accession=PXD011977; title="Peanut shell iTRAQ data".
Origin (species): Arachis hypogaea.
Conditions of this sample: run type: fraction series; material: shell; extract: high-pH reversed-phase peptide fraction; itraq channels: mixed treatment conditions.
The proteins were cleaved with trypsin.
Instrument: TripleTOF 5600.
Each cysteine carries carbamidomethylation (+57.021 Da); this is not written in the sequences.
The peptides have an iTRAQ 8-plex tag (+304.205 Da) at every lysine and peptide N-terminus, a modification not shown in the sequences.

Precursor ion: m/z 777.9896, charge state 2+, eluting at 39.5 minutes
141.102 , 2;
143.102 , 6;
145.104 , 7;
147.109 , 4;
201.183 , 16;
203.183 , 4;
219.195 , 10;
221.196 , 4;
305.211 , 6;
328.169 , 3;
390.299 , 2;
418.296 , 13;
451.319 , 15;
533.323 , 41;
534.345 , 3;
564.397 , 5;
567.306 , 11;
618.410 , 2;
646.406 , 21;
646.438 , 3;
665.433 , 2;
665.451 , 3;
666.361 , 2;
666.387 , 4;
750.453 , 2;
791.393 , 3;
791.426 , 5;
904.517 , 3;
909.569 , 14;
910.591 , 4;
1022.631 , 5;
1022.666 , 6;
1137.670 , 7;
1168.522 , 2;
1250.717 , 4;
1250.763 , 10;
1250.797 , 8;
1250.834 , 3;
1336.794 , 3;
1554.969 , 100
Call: LDLPFTLK (99%)
Mods: only the fixed ones | Chemical formula: C60[13C]14H123N15[15N]2O18 | Matched intensity: 63% | Stretches of unproven order: P4-F5
Peak annotations: 451.319 (y1); 564.397 (y2); 665.451 (y3); 909.569 (y5); 1022.666 (y6); 1137.670 (y7); 418.296 (b1); 533.323 (b2); 646.406 (b3); 390.299 (a1); 618.410 (a3); 1554.969 (precursor); 305.211 (intact tag)